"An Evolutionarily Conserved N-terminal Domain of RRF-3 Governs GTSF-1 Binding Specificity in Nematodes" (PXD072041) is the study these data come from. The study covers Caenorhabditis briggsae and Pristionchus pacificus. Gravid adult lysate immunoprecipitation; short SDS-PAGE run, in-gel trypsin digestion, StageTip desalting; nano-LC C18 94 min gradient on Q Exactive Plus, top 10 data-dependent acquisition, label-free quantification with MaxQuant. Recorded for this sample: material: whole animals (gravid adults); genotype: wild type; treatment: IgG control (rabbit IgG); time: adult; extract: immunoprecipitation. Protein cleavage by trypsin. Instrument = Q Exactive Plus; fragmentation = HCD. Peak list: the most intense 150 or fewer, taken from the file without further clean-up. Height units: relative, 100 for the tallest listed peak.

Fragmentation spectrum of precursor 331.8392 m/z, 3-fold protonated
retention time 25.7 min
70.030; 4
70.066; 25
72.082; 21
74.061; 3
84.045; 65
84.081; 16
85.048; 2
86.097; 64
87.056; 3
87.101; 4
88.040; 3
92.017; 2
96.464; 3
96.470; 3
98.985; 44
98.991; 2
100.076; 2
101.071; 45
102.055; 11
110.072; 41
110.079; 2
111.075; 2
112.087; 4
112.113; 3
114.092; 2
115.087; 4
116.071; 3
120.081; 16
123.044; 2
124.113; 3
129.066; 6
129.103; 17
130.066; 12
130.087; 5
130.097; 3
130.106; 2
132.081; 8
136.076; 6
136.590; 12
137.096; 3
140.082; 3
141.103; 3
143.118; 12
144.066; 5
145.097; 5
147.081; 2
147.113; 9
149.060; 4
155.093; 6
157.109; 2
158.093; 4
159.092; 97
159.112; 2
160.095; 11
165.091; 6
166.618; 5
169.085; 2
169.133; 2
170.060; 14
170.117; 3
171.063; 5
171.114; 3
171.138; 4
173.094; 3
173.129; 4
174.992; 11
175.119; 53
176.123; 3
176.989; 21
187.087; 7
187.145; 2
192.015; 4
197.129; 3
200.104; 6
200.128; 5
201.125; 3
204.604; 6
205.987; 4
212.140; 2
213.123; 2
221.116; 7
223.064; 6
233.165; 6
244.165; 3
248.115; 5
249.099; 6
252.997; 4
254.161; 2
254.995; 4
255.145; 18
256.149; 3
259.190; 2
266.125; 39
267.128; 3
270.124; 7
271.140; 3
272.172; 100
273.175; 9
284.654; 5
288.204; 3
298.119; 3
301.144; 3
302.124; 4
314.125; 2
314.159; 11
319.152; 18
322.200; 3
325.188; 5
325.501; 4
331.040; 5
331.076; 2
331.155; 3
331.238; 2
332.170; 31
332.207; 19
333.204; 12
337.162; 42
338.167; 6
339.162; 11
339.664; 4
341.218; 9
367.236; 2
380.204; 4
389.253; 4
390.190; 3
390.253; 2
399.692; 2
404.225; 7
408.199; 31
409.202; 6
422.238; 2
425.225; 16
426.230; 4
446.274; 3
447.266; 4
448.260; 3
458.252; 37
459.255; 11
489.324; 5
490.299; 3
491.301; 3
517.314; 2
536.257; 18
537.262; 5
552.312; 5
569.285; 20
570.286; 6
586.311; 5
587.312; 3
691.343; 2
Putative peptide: HQAAQWPR
Posterior probability: 99%
Modified residues: none | Precursor error: +1.7 ppm | Intensity explained: 53% | Order not shown by the fragments: H1-Q2
Marked peaks: 175.119 y1 | 272.172 y2 | 136.590 y2^2+ | 458.252 y3 | 586.311 y4 | 266.125 b2 | 337.162 b3 | 169.085 b3^2+ | 408.199 b4 | 204.604 b4^2+ | 536.257 b5 | 157.109 y1-18 | 158.093 y1-17 | 254.161 y2-18 | 255.145 y2-17 | 221.116 y3-17^2+ | 569.285 y4-17 | 248.115 b2-18 | 249.099 b2-17 | 319.152 b3-18 | 390.190 b4-18 | 380.204 a4 | 200.104 int(QA) | 271.140 int(QAA) | 70.066 imm P | 84.045 imm Q-17 | 101.071 imm Q | 110.072 imm H | 112.087 imm R-17 | 159.092 imm W | 85.048 imm Q-17 13C | 111.075 imm H 13C | 160.095 imm W 13C | 176.123 y1 13C | 256.149 y2-17 13C | 267.128 b2 13C | 273.175 y2 13C | 338.167 b3 13C | 409.202 b4 13C | 459.255 y3 13C | 537.262 b5 13C | 570.286 y4-17 13C | 587.312 y4 13C